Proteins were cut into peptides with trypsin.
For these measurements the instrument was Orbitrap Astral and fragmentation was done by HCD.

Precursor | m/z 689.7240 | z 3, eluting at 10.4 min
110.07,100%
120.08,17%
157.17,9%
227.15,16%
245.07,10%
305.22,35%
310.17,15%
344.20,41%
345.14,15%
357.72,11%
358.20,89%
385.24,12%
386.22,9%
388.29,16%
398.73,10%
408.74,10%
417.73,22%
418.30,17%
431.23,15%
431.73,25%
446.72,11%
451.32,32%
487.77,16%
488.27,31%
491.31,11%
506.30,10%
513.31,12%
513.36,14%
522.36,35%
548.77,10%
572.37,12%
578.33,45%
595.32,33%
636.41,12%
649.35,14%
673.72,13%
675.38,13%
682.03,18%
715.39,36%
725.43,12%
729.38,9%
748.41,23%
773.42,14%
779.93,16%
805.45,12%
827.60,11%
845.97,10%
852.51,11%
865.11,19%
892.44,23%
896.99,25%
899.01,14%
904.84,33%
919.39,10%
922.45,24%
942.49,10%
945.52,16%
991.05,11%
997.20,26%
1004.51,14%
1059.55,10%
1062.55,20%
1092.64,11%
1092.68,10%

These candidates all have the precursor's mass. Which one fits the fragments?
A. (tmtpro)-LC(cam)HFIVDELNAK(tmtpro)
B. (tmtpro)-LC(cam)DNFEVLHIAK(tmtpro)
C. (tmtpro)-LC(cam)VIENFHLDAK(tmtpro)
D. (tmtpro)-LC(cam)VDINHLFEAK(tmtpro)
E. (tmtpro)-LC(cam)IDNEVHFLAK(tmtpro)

A, which is (tmtpro)-LC(cam)HFIVDELNAK(tmtpro).

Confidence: almost certain
Marked peaks: imm. H 110.07, imm. F 120.08, intact tag 305.22, b_3++ 358.20, b_1 418.30, b_4++ 431.73, y_1 451.32, b_5++ 488.27, y_2 522.36, b_2 578.33, b_7++ 595.32, y_3 636.41, b_3 715.39, b_10++ 773.42, y_7 1092.64